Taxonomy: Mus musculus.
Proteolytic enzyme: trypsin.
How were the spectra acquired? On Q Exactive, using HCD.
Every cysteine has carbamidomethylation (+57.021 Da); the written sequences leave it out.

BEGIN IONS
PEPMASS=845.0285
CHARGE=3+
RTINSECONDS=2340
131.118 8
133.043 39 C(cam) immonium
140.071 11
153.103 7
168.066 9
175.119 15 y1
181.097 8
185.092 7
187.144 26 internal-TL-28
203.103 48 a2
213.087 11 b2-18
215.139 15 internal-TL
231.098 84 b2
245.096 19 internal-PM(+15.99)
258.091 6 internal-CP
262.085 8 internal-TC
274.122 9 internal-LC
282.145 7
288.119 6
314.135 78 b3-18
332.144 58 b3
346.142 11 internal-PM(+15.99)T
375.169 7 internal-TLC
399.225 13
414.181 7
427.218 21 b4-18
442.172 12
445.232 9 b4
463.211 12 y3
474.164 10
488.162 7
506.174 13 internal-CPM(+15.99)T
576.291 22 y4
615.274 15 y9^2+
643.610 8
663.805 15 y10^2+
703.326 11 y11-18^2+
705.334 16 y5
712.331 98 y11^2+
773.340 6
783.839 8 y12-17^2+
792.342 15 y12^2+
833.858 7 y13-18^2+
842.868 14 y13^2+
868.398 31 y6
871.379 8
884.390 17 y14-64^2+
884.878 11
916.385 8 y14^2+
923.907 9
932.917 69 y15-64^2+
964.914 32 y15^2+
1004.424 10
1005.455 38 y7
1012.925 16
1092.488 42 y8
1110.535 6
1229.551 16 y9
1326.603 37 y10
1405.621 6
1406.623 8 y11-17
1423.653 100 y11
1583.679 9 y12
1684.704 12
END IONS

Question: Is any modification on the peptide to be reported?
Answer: Yes. To be listed: oxidation on M7.

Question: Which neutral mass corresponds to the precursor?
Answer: 2532.064 Da, the result of (m/z minus 1.00728) times 3.

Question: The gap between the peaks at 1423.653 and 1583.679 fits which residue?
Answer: Difference 160.026, in line with cysteine (C) with carbamidomethylation (residue mass 160.031).

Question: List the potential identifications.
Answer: TETLCPM(+15.99)TCPPHSHYELCQR
Probability: 99%
Alternatives: none